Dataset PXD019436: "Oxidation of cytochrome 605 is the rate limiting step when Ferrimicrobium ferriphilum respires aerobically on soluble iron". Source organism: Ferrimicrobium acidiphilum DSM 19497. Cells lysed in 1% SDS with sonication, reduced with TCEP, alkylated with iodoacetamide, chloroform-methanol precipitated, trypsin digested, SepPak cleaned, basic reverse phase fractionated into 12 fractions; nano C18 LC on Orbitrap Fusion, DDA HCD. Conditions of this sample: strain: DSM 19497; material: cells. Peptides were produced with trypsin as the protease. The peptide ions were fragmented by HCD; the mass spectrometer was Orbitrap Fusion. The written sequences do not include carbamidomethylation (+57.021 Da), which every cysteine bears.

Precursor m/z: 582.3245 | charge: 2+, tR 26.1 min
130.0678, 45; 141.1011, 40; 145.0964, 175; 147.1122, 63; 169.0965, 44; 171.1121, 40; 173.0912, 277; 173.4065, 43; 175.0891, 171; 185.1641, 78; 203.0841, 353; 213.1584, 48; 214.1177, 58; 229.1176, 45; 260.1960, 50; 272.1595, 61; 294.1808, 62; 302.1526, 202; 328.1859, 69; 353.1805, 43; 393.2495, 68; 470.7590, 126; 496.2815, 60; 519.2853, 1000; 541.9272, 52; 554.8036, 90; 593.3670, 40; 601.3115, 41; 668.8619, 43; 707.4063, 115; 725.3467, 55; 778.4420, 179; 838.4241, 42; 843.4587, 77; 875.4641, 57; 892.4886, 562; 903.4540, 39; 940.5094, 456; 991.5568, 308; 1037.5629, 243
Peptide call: TAVNANTVVFK, 0.99
Mods: none; Molecular formula: C52H86N14O16; Monoisotopic mass: 1162.6346 Da; Precursor mass error: -0.2 ppm; Matched intensity: 36%; Bond coverage: 8 of 10; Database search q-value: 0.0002; Organism: Ferrimicrobium acidiphilum; Neutral mass: 1162.634 Da; Termini: one end was not made by the enzyme; Order taken from the database: T1-A2, T7-V8
Fragment assignments:
- y1, 147.1122
- y2, 294.1808
- y3, 393.2495
- y5, 593.3670
- y6, 707.4063
- y7, 778.4420
- y8, 892.4886
- y9, 991.5568
- y9^2+, 496.2815
- b2, 173.0912
- b3, 272.1595
- y8-17, 875.4641
- a2, 145.0964